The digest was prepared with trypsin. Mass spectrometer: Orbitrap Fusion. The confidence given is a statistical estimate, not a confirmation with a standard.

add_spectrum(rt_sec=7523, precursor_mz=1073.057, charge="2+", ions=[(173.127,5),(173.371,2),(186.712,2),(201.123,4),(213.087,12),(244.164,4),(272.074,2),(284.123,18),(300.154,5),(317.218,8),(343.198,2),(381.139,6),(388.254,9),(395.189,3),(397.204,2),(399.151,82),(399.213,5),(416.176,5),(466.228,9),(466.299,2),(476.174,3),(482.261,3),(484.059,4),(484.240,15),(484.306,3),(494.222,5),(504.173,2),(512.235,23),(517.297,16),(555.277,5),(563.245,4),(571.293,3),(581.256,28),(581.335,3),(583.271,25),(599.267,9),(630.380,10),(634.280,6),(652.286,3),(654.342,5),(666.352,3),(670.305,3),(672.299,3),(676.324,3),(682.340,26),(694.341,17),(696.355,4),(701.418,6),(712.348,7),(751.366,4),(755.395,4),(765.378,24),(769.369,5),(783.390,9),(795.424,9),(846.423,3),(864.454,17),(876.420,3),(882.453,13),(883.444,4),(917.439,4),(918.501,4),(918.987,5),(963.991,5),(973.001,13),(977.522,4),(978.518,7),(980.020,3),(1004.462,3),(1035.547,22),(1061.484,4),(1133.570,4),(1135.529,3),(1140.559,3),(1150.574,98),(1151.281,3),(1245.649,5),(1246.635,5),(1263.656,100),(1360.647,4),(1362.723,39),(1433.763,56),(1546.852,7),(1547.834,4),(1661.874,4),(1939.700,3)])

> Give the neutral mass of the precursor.
Taking the proton mass 1.00728 off the m/z and then multiplying by 2 gives 2144.099 Da.

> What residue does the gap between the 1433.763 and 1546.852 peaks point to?
The gap is 113.089, which matches leucine or isoleucine (L/I), residue mass 113.084.

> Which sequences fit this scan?
SLPDADIAVIN[+0.9840]GNYAIEAGLK
Posterior probability: 0.99

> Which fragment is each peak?
a2 (173.127) | b2 (201.123) | int PD (213.087) | int PDA (284.123) | int ADI (300.154) | y3 (317.218) | y4 (388.254) | b4-H2O (395.189) | int LPDA (397.204) | int PDAD (399.151) | b5-H2O (466.228) | b5 (484.240) | int PDADI (512.235) | y5 (517.297) | b6-H2O (581.256) | int PDADIA (583.271) | b6 (599.267) | y6 (630.380) | b7-H2O (694.341) | y7 (701.418) | b7 (712.348) | a8 (755.395) | b8-H2O (765.378) | b8 (783.390) | b9 (882.453) | y19-H2O^2 (963.991) | y19^2 (973.001) | b10-H2O (977.522) | y9 (978.518) | y10 (1035.547) | y11 (1150.574) | y12-H2O (1245.649) | y12-NH3 (1246.635) | y12 (1263.656) | y13 (1362.723) | y14 (1433.763) | y15 (1546.852) | y16 (1661.874)

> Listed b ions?
b2, b5, b6, b7, b8 and b9.

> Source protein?
MetQ/NlpA family ABC transporter substrate-binding protein (WMQ36_22105, A0ABV1DBB4, Enterocloster hominis), residues 227 to 247.